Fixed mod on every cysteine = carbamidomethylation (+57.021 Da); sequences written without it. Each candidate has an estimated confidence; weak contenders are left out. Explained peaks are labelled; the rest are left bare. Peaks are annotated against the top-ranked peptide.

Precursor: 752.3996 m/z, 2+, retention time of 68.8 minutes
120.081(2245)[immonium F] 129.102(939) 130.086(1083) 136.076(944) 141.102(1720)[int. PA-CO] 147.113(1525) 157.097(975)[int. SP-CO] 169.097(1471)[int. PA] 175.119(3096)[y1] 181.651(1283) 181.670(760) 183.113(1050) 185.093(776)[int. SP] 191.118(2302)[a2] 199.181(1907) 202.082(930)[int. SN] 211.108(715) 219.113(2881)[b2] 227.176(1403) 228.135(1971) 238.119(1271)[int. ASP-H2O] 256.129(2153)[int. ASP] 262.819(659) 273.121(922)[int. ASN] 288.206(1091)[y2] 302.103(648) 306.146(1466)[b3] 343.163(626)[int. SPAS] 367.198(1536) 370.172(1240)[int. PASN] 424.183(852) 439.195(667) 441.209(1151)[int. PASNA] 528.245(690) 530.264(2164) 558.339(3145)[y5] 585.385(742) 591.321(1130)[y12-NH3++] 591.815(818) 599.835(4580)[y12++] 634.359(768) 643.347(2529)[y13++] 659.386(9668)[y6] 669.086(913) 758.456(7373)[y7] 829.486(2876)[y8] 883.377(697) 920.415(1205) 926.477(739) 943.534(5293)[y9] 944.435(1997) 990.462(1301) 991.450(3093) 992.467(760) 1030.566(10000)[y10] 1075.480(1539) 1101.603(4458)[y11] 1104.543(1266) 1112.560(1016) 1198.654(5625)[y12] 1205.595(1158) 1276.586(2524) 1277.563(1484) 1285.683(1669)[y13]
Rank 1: FASPASNAVTGNVIR
Conf.: 0.99
Runners-up: none
Mods: none | Molecular formula: C65H106N20O21 | Calculated mass: 1502.7841 Da | Error: +0.3 ppm | Share of listed intensity explained: 66% | Backbone bonds with an ion: 11 of 14 | Protein: 3-oxoacyl-[acyl-carrier-protein] reductase [NADH] (fabG4, I6Y778) | Protein's organism: Mycobacterium tuberculosis

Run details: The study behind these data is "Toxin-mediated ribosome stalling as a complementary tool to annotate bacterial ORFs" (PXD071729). The material is from Mycobacterium tuberculosis H37Rv. Proteins were digested with trypsin. The data come from Orbitrap Eclipse.